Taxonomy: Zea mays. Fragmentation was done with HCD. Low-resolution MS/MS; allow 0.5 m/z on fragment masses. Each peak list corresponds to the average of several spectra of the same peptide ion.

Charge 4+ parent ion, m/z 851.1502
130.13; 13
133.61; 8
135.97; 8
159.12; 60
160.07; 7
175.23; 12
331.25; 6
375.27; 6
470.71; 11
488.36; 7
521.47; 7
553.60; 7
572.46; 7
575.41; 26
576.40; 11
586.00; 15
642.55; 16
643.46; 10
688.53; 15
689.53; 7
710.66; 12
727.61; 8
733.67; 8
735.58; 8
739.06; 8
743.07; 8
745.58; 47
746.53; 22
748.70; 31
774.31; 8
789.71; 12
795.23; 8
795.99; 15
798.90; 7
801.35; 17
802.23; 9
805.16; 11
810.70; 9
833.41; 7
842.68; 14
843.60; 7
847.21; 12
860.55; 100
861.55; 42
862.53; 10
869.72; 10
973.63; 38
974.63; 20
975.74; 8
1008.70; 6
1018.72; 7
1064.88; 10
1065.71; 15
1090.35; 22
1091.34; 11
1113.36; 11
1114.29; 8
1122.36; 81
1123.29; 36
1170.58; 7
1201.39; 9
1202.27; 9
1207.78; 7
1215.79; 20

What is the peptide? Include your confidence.
- SSRPLM(ox)HDTEIWMHGGYNNWIDGLSIAER, 98%

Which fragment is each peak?
159.12 -> imm. W; 175.23 -> y1; 331.25 -> b3; 375.27 -> y3; 488.36 -> y4; 521.47 -> b9^2; 575.41 -> y5; 576.40 -> y5 M+1; 586.00 -> b10^2; 642.55 -> b11^2; 688.53 -> y6; 689.53 -> y6 M+1; 710.66 -> b18^3; 727.61 -> y7-18; 735.58 -> b12^2; 745.58 -> y7; 746.53 -> y7 M+1; 748.70 -> b19^3; 810.70 -> b20^3; 860.55 -> y8; 861.55 -> y8 M+1; 869.72 -> b14^2; 973.63 -> y9; 974.63 -> y9 M+1; 1064.88 -> b18^2; 1122.36 -> b19^2; 1170.58 -> b10

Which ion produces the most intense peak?
The peak at m/z 860.55 is assigned to y8, which represents the last 8 residues (DGLSIAER), charge 1+.

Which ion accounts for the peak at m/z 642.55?
The peak at m/z 642.55 is b11^2: the first 11 residues (SSRPLMHDTEI), charge 2+.

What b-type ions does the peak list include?
b3, b9, b10, b11, b12, b14, b18, b19 and b20.